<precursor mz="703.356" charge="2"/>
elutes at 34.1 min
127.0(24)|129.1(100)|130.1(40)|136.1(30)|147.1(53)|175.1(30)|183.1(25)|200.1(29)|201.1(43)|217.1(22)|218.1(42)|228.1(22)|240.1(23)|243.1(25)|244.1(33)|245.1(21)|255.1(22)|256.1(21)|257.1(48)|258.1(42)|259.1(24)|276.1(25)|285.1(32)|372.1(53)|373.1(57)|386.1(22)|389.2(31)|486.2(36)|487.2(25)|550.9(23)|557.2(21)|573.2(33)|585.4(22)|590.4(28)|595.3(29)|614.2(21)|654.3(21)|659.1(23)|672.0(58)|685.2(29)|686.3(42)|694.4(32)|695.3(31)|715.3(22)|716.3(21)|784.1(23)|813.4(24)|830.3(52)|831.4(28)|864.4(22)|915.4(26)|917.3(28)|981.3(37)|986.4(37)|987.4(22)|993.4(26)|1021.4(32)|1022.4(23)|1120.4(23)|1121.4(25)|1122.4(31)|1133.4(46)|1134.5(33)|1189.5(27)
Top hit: LSNENM(ox)QALIEK (good)
Molecular formula: C58H100N16O22S; Theoretical neutral mass: 1404.6919 Da; Protein: EF-hand domain-containing protein (A0A913Y5A9); Residues: 138-149; Protein's organism: Exaiptasia diaphana; Observed mass: 1404.697 Da; Stretches of unproven order: L1-S2, N3-Q7, A8-L9
Labelled peaks: y1 (147.1); y2 (276.1); y3 (389.2); y5 (573.2); b2 (201.1); y1-H2O (129.1); b2-H2O (183.1); precursor-H2O++ (694.4)

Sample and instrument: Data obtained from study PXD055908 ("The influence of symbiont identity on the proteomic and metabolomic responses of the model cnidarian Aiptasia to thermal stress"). Source species: Exaiptasia diaphana. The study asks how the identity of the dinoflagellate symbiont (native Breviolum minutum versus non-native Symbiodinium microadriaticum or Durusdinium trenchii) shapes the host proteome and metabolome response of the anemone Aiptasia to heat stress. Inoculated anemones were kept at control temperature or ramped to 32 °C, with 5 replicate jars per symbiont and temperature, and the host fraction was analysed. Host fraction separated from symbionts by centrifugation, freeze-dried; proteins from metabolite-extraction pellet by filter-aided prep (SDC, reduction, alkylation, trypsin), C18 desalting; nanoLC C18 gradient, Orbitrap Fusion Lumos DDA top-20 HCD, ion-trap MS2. Experimental condition: material: host tissue fraction (symbionts removed). Enzymatic digestion was performed using trypsin. These are HCD spectra acquired on Orbitrap Fusion Lumos. Fragment masses are of low resolution, good to about 0.5 m/z.